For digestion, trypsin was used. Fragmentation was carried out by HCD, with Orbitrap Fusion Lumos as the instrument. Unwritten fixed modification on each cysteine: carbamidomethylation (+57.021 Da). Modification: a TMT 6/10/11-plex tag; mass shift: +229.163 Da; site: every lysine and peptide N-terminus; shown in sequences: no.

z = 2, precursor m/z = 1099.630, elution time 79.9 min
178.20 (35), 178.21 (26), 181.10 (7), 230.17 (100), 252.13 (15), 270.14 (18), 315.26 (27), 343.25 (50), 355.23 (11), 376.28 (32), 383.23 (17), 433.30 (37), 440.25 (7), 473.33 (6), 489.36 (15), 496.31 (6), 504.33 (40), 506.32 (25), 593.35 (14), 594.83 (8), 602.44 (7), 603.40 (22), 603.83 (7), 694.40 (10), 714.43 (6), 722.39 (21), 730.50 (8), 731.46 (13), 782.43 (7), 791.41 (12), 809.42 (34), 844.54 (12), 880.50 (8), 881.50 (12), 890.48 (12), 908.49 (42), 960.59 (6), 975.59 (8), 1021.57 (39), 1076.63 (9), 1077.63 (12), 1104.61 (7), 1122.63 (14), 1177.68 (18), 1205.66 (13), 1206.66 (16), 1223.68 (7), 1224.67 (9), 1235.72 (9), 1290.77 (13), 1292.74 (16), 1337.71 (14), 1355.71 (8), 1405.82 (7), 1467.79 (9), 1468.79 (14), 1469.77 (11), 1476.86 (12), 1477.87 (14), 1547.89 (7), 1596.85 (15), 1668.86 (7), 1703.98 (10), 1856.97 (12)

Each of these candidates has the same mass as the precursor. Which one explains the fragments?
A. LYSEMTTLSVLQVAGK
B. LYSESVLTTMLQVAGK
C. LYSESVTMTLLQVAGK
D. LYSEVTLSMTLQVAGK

Candidate B. The number of matched b and y ions is 12 for A, 21 for B, 15 for C and 14 for D.

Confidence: confident
Matched peaks:
376.28,y_1
433.30,y_2
504.33,y_3
603.40,y_4
731.46,y_5
844.54,y_6
975.59,y_7
1076.63,y_8
1177.68,y_9
1290.77,y_10
1476.86,y_12
343.25,b_1
506.32,b_2
593.35,b_3
722.39,b_4
809.42,b_5
908.49,b_6
1021.57,b_7
1122.63,b_8
1223.68,b_9
1467.79,b_11
714.43,y_5-NH3
791.41,b_5-H2O
890.48,b_6-H2O
1104.61,b_8-H2O
1205.66,b_9-H2O
315.26,a_1
694.40,a_4
880.50,a_6
230.17,tag ion
1077.63,y_8 isotope
1206.66,b_9-H2O isotope
1224.67,b_9 isotope
1468.79,b_11 isotope
1477.87,y_12 isotope